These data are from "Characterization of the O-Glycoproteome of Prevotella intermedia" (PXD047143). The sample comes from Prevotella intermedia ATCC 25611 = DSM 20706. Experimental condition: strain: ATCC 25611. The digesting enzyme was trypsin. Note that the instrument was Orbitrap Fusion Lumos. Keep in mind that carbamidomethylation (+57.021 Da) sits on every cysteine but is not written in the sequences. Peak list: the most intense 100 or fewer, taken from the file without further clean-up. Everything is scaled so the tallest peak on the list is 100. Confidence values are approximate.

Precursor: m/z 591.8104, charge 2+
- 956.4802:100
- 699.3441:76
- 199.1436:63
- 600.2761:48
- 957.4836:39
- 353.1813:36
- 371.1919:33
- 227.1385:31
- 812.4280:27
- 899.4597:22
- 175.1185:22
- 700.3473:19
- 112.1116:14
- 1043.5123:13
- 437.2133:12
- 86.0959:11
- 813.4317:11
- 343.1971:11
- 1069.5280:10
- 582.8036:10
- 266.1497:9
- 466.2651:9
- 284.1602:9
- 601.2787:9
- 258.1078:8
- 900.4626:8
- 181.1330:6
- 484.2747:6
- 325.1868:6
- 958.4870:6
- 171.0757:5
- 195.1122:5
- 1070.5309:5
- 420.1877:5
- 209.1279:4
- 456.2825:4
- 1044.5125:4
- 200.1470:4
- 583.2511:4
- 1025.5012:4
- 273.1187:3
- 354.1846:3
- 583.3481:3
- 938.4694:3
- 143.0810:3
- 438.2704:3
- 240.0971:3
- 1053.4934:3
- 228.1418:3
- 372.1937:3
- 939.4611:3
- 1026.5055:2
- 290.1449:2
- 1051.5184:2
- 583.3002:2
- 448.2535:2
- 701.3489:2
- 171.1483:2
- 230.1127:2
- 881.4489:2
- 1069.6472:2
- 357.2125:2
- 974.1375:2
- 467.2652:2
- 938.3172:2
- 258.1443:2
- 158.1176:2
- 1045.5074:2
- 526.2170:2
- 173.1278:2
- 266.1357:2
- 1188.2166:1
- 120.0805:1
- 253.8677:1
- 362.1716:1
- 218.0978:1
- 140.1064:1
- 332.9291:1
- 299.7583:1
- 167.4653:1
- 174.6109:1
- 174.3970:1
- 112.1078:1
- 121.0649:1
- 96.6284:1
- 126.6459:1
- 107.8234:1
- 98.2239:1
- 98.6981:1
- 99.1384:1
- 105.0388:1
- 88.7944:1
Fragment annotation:
175.1185,y1 +R
290.1449,y2 +D
437.2133,y3 +F
600.2761,y4 +Y
699.3441,y5 +V
812.4280,y6 +I
899.4597,y7 +S
956.4802,y8 +G
1043.5123,y9 +S
140.1064,b1 +[+26.0157]-L
227.1385,b2 +S
284.1602,b3 +G
371.1919,b4 +S
484.2747,b5 +I
583.3481,b6 +V
273.1187,y2-NH3
420.1877,y3-NH3
583.2511,y4-NH3
881.4489,y7-H2O
938.4694,y8-H2O
939.4611,y8-NH3
1025.5012,y9-H2O
209.1279,b2-H2O
266.1497,b3-H2O
353.1813,b4-H2O
466.2651,b5-H2O
112.1116,a1
199.1436,a2
343.1971,a4
456.2825,a5
582.8036,parent-H2O++
258.1443,GSI internal
357.2125,GSIV internal
86.0959,immonium L/I
120.0805,immonium F
200.1470,a2 13C
228.1418,b2 13C
354.1846,b4-H2O 13C
372.1937,b4 13C
467.2652,b5-H2O 13C
583.3002,parent-H2O++ 13C
601.2787,y4 13C
700.3473,y5 13C
701.3489,y5 13C2
813.4317,y6 13C
900.4626,y7 13C
957.4836,y8 13C
958.4870,y8 13C2
1026.5055,y9-H2O 13C
1044.5125,y9 13C
1045.5074,y9 13C2
Candidate: [+26.0157]-LSGSIVYFDR
Confidence: 85%
Lower-ranked matches: something else, probability 15%
Mass error: -1.5 ppm | Intensity explained: 88% | Neutral mass: 1181.606 Da | Residues whose order the peaks leave open: none